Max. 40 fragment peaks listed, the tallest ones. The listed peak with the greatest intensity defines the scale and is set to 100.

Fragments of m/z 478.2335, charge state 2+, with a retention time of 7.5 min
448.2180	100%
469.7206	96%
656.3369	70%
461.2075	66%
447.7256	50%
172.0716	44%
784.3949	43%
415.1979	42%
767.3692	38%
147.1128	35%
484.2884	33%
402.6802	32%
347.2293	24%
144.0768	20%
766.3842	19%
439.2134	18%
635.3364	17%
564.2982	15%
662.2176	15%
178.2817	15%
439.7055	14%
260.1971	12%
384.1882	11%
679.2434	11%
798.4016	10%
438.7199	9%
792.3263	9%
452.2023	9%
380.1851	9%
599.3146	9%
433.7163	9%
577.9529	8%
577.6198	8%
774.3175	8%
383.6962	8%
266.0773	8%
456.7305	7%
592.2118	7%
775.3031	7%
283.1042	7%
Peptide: [Carbamyl]-QQGDHSLK - 80%
Precursor neutral mass: 954.452 Da
Identified fragments: {"y1": 147.1128, "y2": 260.1971, "y3": 347.2293, "y4": 484.2884, "y5": 599.3146, "y6": 656.3369, "y7": 784.3949, "b1": 172.0716, "y7-H2O": 766.3842, "y7-NH3": 767.3692, "y7-H2O(2+)": 383.6962, "y7-NH3(2+)": 384.1882, "b2-NH3": 283.1042, "b5-NH3": 592.2118, "b6-NH3": 679.2434, "b7-NH3": 792.3263, "a1": 144.0768, "prec-NH3(2+)": 469.7206}

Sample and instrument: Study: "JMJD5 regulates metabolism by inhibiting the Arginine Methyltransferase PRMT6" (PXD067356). Species listed for the study: Homo sapiens and Mus musculus. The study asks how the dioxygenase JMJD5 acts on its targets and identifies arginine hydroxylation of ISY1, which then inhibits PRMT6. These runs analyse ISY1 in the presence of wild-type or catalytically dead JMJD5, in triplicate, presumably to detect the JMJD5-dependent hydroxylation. Recorded for this sample: genotype: JMJD5 wild type. Enzymatic digestion was performed using trypsin. Instrument = Orbitrap Fusion Lumos; fragmentation = HCD.